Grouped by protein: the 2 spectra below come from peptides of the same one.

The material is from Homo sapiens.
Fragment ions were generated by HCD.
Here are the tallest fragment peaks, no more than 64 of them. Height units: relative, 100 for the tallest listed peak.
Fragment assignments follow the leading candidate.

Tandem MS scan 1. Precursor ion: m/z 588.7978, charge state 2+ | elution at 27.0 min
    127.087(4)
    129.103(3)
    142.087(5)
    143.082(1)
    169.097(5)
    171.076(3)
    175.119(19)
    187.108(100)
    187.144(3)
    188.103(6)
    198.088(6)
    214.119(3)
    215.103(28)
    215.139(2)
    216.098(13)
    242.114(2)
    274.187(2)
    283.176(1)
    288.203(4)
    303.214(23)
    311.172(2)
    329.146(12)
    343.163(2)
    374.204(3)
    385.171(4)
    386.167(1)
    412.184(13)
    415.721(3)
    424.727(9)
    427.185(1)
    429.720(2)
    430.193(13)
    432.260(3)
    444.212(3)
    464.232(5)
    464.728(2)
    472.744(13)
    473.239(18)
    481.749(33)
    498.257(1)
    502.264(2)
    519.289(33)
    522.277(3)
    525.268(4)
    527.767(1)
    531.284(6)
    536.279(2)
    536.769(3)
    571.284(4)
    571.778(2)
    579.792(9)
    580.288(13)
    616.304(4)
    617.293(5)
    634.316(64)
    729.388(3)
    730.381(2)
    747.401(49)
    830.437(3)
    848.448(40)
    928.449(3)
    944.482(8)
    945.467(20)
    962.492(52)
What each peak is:
175.119  y1 +R
303.214  y2 +K
432.260  y3 +E
519.289  y4 +S
634.316  y5 +D
747.401  y6 +L
374.204  y6 2+
848.448  y7 +T
424.727  y7 2+
962.492  y8 +N
481.749  y8 2+
531.284  y9 2+ +V
215.103  b2 +DV
329.146  b3 +N
430.193  b4 +T
502.264  y4-NH3
616.304  y5-H2O
617.293  y5-NH3
729.388  y6-H2O
730.381  y6-NH3
830.437  y7-H2O
415.721  y7-H2O 2+
944.482  y8-H2O
945.467  y8-NH3
472.744  y8-H2O 2+
473.239  y8-NH3 2+
522.277  y9-H2O 2+
412.184  b4-H2O
525.268  b5-H2O
187.108  a2
579.792  prec-H2O 2+
580.288  prec-NH3 2+
187.144  int TL-CO
188.103  int NT-CO
198.088  int NT-H2O
214.119  int VN
215.139  int TL
216.098  int NT
444.212  int NTLD
Best candidate: DVNTLDSEKR (very strong, 99%)

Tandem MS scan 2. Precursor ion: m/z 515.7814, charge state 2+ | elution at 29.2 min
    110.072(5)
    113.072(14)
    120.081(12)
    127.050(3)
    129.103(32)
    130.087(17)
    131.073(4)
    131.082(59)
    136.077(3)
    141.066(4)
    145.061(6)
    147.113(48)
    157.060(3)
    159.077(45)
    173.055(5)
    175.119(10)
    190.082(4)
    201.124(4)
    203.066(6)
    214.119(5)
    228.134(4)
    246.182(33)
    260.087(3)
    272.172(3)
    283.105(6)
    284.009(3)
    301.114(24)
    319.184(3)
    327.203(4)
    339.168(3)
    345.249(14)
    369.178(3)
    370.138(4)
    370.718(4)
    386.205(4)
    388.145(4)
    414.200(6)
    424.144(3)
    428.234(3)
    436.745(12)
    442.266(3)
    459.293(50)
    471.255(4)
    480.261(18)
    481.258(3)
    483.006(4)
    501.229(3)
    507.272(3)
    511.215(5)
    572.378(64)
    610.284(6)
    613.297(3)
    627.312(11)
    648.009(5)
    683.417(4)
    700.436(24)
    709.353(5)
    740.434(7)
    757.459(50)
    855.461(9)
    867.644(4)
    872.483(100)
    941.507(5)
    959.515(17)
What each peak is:
147.113  y1 +K
246.182  y2 +V
345.249  y3 +V
459.293  y4 +N
572.378  y5 +I
700.436  y6 +Q
757.459  y7 +G
872.483  y8 +N[+0.9840]
436.745  y8 2+
959.515  y9 +S
480.261  y9 2+
159.077  b2 +AS
129.103  y1-H2O
130.087  y1-NH3
442.266  y4-NH3
740.434  y7-NH3
370.718  y7-NH3 2+
855.461  y8-NH3
428.234  y8-NH3 2+
941.507  y9-H2O
471.255  y9-H2O 2+
141.066  b2-H2O
131.082  a2
507.272  prec-NH3 2+
145.061  int N[+0.9840]G-CO
173.055  int N[+0.9840]G
203.066  int SN[+0.9840]
214.119  int NV
228.134  int IN
260.087  int SN[+0.9840]G
301.114  int N[+0.9840]GQ
327.203  int INV
388.145  int SN[+0.9840]GQ
414.200  int N[+0.9840]GQI
Best candidate: ASN[+0.9840]GQINVVK (very strong, 99%)

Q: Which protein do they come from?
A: Serine/threonine-protein phosphatase 6 regulatory ankyrin repeat subunit B (ANKRD44, Q8N8A2).

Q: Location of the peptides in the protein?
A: DVNTLDSEKR (33-42), ASNGQINVVK (214-223).

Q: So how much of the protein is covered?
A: In residues: 20 of 993, or 2%.